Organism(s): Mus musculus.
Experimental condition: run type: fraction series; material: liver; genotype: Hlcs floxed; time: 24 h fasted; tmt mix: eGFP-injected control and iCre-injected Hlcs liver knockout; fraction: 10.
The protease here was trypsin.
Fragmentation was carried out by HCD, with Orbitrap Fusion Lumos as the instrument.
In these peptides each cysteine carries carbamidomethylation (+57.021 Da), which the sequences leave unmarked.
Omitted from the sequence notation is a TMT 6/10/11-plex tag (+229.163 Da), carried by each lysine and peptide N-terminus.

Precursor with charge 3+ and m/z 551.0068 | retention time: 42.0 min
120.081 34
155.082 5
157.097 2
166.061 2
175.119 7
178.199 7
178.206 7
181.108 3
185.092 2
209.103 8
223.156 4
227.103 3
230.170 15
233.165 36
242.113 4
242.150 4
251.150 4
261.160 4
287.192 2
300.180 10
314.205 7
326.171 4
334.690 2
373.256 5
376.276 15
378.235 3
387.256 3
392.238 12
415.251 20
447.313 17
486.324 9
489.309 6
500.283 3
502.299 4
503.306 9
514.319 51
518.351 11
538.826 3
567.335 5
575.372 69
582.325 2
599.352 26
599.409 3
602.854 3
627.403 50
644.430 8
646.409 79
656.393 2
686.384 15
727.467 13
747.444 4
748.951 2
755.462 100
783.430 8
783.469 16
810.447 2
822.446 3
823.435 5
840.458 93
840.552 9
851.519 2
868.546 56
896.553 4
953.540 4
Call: GQVLQLHAGAAK
Estimated confidence: 0.99
Mods: only the fixed ones
Theoretical neutral mass: 1649.9983 Da
Precursor error: +0.2 ppm
Bond coverage: 11 of 11
Measured neutral mass: 1649.999 Da
Stretches of unproven order: none
Ions assigned:
181.108  int(HA-28)
209.103  int(HA)
223.156  int(LH-28)
230.170  intact tag
242.150  int(LQ)
251.150  int(LH)
287.192  b(1)
376.276  y(1)
387.256  a(2)
392.238  y(6)^2
415.251  b(2)
447.313  y(2)
486.324  a(3)
503.306  b(7)^2
514.319  b(3)
518.351  y(3)
538.826  b(8)^2
567.335  b(9)^2
575.372  y(4)
599.409  a(4)
602.854  b(10)^2
627.403  b(4)
646.409  y(5)
727.467  a(5)
755.462  b(5)
783.469  y(6)
840.552  a(6)
851.519  b(6)-17
868.546  b(6)
896.553  y(7)